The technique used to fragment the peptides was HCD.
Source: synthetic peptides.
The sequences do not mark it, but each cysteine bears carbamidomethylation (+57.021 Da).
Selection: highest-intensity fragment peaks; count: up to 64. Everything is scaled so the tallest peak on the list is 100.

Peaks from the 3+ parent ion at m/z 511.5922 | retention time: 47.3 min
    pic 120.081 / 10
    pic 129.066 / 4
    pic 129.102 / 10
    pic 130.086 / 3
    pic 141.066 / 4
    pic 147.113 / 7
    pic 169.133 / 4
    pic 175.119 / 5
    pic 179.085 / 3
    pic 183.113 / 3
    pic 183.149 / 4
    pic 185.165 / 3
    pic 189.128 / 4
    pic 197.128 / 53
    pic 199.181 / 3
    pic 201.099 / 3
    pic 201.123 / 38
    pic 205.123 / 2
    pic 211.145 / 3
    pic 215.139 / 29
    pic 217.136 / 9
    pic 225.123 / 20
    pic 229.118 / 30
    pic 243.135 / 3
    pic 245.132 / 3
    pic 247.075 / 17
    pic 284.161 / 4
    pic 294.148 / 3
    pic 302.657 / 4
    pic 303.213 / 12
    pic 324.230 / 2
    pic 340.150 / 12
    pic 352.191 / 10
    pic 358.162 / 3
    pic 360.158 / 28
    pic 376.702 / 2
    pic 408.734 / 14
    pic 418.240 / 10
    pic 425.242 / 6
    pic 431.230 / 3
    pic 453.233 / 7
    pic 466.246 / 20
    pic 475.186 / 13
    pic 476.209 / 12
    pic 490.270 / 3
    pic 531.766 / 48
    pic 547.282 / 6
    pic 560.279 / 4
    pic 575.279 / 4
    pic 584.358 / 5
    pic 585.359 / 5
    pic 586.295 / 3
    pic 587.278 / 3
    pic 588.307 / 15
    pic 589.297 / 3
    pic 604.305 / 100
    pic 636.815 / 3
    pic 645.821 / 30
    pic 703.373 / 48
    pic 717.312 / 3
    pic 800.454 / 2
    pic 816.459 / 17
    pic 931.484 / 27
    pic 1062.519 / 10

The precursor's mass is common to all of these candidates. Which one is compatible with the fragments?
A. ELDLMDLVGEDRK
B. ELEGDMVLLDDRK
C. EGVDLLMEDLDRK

A, that is, ELDLMDLVGEDRK. b and y ions that find a matching peak: 19 for A, 5 for B and 3 for C.

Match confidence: 99%
Identified fragments: 129.102 y1-H2O | 130.086 y1-NH3 | 147.113 y1 | 201.123 LD-CO internal | 215.139 a2 | 217.136 LM-CO internal | 225.123 b2-H2O | 229.118 LD internal | 243.135 b2 | 245.132 LM internal | 247.075 MD internal | 302.657 y5²⁺ | 303.213 y2 | 340.150 b3-H2O | 352.191 y6²⁺ | 358.162 b3 | 360.158 DLM internal | 408.734 y7²⁺ | 418.240 y3 | 453.233 b4-H2O | 466.246 y8²⁺ | 475.186 DLMD internal | 531.766 y9²⁺ | 547.282 y4 | 586.295 y5-H2O | 587.278 y5-NH3 | 588.307 y10²⁺ | 604.305 y5 | 636.815 y11-H2O²⁺ | 645.821 y11²⁺ | 703.373 y6 | 717.312 b6 | 816.459 y7 | 931.484 y8 | 1062.519 y9